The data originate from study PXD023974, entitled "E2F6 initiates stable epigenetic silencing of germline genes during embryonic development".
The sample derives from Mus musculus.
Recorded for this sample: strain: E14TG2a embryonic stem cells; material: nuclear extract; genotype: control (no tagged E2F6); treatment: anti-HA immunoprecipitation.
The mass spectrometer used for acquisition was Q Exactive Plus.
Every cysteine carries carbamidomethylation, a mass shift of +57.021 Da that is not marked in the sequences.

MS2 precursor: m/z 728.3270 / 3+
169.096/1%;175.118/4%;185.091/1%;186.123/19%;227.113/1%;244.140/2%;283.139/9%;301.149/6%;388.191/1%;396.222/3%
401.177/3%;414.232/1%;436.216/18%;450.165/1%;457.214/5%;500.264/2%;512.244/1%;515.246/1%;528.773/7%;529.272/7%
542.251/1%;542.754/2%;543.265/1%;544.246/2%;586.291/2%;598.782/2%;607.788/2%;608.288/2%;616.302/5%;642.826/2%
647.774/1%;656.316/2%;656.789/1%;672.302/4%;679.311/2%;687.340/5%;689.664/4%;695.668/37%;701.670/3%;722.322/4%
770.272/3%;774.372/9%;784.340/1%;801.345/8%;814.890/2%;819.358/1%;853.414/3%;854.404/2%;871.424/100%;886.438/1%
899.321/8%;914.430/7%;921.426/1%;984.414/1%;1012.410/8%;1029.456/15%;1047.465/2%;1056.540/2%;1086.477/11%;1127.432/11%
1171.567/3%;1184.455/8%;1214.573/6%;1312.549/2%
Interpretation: SRSGS[Phospho]SQELDGKPSASPQER, probability 80%; alternatively SRS[Phospho]GSSQELDGKPSASPQER, probability 10%; alternatively SRSGSS[Phospho]QELDGKPSASPQER, probability 5%
Too few site-determining ions to place the modification firmly.
Taxon: Mus musculus
Peak labels (best match): {"175.118": "y1", "185.091": "internal PS", "186.123": "internal GK", "227.113": "b2-NH3", "244.140": "b2", "301.149": "internal DGK", "388.191": "b4", "401.177": "b8-H3PO4 2+", "414.232": "internal LDGK", "436.216": "y8 2+", "450.165": "b8 2+", "457.214": "b5-H3PO4", "500.264": "y9 2+", "512.244": "y4-NH3", "528.773": "y10 2+", "529.272": "y4", "544.246": "b6-H3PO4", "586.291": "y11 2+", "607.788": "b12-H3PO4 2+", "608.288": "b12-H3PO4 2+ isotope", "616.302": "y5", "642.826": "y12 2+", "647.774": "b12-H2O 2+", "656.316": "b13-H3PO4 2+", "672.302": "b7-H3PO4", "687.340": "y6", "695.668": "parent-H3PO4 3+", "722.322": "parent-H2O 3+", "774.372": "y7", "784.340": "b15 2+", "801.345": "b8-H3PO4", "814.890": "y15 2+", "853.414": "y8-H2O", "854.404": "y8-NH3", "871.424": "y8", "899.321": "b8", "914.430": "b9-H3PO4", "921.426": "y18-H3PO4 2+", "984.414": "a9", "1012.410": "b9", "1029.456": "b10-H3PO4", "1056.540": "y10", "1086.477": "b11-H3PO4", "1127.432": "b10", "1171.567": "y11", "1184.455": "b11", "1214.573": "b12-H3PO4", "1312.549": "b12"}